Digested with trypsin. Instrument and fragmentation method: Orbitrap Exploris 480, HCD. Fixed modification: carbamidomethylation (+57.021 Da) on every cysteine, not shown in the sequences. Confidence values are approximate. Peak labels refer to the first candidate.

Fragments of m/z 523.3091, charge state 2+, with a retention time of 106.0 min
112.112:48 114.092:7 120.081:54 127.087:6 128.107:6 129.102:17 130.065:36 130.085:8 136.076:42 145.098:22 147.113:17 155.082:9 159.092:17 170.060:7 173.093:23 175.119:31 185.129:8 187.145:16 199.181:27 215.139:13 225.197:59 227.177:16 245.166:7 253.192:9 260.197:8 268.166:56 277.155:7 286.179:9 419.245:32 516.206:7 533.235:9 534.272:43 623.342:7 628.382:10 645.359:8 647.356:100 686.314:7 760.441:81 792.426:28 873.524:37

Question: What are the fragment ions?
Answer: [(175.119, "y_1 +R"), (419.245, "y_3 +ML"), (534.272, "y_4 +D"), (647.356, "y_5 +I"), (760.441, "y_6 +L"), (873.524, "y_7 +L"), (173.093, "b_2 +AT"), (286.179, "b_3 +L"), (155.082, "b_2-H2O"), (268.166, "b_3-H2O"), (145.098, "a_2"), (187.145, "int(TL-CO)"), (199.181, "int(LL-CO)"), (215.139, "int(TL)"), (227.177, "int(LL)")]

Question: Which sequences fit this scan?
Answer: ATLLIDMLR (0.99)

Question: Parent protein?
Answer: Protein arginine methyltransferase NDUFAF7 (A0A8R2AKL0), residues 139 to 147.

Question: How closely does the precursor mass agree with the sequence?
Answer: The deviation from the calculated m/z of 523.3074 is +3.3 ppm.

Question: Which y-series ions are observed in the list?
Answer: y1, y3, y4, y5, y6 and y7.